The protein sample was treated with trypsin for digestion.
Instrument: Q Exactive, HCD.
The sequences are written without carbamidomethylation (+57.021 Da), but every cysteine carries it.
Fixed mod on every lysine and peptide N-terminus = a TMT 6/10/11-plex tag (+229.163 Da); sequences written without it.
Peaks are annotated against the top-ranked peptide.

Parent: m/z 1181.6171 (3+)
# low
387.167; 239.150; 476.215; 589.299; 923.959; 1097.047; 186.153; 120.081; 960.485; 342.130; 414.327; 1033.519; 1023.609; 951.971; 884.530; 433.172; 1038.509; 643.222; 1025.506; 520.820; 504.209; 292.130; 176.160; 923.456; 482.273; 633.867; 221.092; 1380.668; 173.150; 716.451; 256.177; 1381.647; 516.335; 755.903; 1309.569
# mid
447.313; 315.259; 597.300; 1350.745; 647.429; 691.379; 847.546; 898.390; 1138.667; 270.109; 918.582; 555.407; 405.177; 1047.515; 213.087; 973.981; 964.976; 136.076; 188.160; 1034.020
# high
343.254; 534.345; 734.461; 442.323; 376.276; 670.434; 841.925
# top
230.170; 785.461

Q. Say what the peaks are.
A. immonium F 120.081; immonium Y 136.076; internal PD 213.087; internal GY 221.092; tag ion 230.170; internal VR 256.177; internal PDG 270.109; internal GYA 292.130; a1 315.259; internal PED 342.130; b1 343.254; y1 376.276; a2 414.327; internal PDGY 433.172; b2 442.323; y2 447.313; internal VRPE 482.273; internal PDGYA 504.209; y3-H2O 516.335; b7^2+ 520.820; y3 534.345; b3 555.407; b9^2+ 633.867; internal PEDEGD 643.222; y4 647.429; b4 670.434; b10^2+ 691.379; y5-H2O 716.451; y5 734.461; b11^2+ 755.903; b5 785.461; b13^2+ 841.925; y6 847.546; b6 884.530; y7 918.582; b14^2+ 923.456; b14^2+ 13C 923.959; b15-H2O^2+ 964.976; b15^2+ 973.981; b7-NH3 1023.609; b16-H2O^2+ 1038.509; b16^2+ 1047.515; b17^2+ 1097.047; y9 1138.667; y11 1350.745

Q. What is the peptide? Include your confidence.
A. LVIDDVRPEDEGDYTFVPDGYALSLSAK, near certain, 99%